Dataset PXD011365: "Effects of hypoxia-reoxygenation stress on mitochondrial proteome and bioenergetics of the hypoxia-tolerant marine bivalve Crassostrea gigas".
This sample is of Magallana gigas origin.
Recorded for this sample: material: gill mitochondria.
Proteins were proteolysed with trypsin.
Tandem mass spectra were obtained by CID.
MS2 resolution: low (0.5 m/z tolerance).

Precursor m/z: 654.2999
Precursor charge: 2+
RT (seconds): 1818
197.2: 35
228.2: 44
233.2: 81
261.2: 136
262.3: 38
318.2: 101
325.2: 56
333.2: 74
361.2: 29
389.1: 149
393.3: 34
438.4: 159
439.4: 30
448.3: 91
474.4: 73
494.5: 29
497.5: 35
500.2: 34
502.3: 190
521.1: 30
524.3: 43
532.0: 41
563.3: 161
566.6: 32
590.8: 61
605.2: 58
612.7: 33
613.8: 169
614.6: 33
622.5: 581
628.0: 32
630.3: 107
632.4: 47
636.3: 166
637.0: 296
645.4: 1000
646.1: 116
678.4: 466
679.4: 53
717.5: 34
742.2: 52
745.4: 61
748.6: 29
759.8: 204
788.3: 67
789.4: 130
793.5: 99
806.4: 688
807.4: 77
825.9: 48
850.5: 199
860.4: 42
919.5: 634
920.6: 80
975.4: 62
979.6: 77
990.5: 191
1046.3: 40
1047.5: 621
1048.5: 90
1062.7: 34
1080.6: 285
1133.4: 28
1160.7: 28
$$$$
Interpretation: M(ox)LGALQDDDASR
ID confidence: 0.99
Modifications: oxidation on M1; Monoisotopic mass: 1306.5823 Da; Error: +2.2 ppm; Matched intensity: 62%; Cleavages seen: 9 of 11; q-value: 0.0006; Neutral mass: 1306.585 Da; Order taken from the database: A10-R12
Peak labels:
333.2 y3
448.3 y4
563.3 y5
678.4 y6
806.4 y7
919.5 y8
990.5 y9
1047.5 y10
524.3 y10 2+
1160.7 y11
261.2 b2
318.2 b3
389.1 b4
502.3 b5
630.3 b6
745.4 b7
860.4 b8
975.4 b9
788.3 y7-H2O
789.4 y7-NH3
233.2 a2
361.2 a4
474.4 a5
645.4 p-H2O 2+
679.4 y6 isotope
807.4 y7 isotope
920.6 y8 isotope
1048.5 y10 isotope